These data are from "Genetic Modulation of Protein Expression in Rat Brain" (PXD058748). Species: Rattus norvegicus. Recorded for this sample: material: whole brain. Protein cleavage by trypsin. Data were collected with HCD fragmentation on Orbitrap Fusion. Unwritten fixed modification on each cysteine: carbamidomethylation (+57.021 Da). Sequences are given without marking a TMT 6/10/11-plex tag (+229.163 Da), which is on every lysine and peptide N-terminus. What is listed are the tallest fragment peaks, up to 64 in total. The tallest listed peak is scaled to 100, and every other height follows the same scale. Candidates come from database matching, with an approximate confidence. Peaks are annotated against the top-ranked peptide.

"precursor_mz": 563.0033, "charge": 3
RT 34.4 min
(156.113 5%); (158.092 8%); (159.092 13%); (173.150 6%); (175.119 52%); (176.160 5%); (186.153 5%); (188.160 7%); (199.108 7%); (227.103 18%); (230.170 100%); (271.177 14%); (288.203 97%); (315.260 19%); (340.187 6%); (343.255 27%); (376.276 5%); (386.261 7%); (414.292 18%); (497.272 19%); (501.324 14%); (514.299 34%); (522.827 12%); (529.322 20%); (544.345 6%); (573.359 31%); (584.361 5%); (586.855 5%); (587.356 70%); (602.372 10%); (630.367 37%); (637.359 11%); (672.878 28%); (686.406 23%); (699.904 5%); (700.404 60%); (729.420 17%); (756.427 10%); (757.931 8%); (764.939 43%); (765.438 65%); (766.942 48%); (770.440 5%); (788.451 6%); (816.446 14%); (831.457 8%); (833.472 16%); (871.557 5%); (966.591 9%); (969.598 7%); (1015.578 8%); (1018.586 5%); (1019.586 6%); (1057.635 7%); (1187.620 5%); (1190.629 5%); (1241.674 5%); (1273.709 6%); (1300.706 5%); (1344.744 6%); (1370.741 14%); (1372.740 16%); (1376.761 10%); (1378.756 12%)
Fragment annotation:
175.119	y1+
288.203	y2+
514.299	y4+
871.557	y5+
1057.635	y6+
529.322	y6++
1273.709	y8+
637.359	y8++
1344.744	y9+
672.878	y9++
343.255	b1+
414.292	b2+
501.324	b3+
630.367	b4+
816.446	b5+
587.356	b6++
700.404	b8++
158.092	y1-NH3+
271.177	y2-NH3+
497.272	y4-NH3+
315.260	a1+
602.372	a4+
788.451	a5+
199.108	int PE-CO
227.103	int PE
340.187	int PEI
544.345	int WK
584.361	int KPE
770.440	int EWKP
159.092	immonium W
230.170	cleaved tag
Interpretation: LASEWKPEIR
Confidence: 0.99
Next best: none found
Mods: only the fixed ones | Molecular formula: C72[13C]8H129N17[15N]2O20 | Matched intensity: 63% | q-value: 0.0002 | Protein: Neural cell adhesion molecule 1 (Ncam1, P13596) | Protein positions: 652-661 | Neutral mass: 1685.988 Da